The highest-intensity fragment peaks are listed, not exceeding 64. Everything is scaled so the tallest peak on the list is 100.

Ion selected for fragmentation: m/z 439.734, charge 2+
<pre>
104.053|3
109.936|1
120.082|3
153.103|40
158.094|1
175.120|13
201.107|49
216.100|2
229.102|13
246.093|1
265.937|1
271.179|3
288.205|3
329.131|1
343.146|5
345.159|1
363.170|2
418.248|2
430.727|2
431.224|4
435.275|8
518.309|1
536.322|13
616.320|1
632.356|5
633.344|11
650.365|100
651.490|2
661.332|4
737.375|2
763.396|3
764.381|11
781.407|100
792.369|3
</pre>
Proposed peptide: PMNTFLR [confident]
Mods: none | Elemental formula: C39H63N11O10S | Intensity explained: 87% | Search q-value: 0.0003 | Neutral mass: 877.453 Da
Fragment ions: 104.053: immonium M | 120.082: immonium F | 158.094: y1-NH3 | 175.120: y1 | 201.107: a2 | 216.100: NT internal | 229.102: b2 | 246.093: MN internal | 271.179: y2-NH3 | 288.205: y2 | 343.146: b3 | 345.159: NTF-H2O internal | 363.170: NTF internal | 418.248: y3-NH3 | 430.727: precursor-H2O^2+ | 431.224: precursor-NH3^2+ | 435.275: y3 | 518.309: y4-H2O | 536.322: y4 | 632.356: y5-H2O | 633.344: y5-NH3 | 650.365: y5 | 763.396: y6-H2O | 764.381: y6-NH3 | 781.407: y6

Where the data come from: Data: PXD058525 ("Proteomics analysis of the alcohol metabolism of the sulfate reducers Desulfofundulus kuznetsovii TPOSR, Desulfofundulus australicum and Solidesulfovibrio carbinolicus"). Conditions of this sample: material: cells; genotype: wild type; treatment: electron donor: methanol; dose: 20 mM; medium: sulfate basal medium with cobalt and vitamin B12; time: mid-exponential phase. The proteins had been digested by trypsin. The instrument in this experiment was Orbitrap Exploris 480; ions were fragmented by HCD.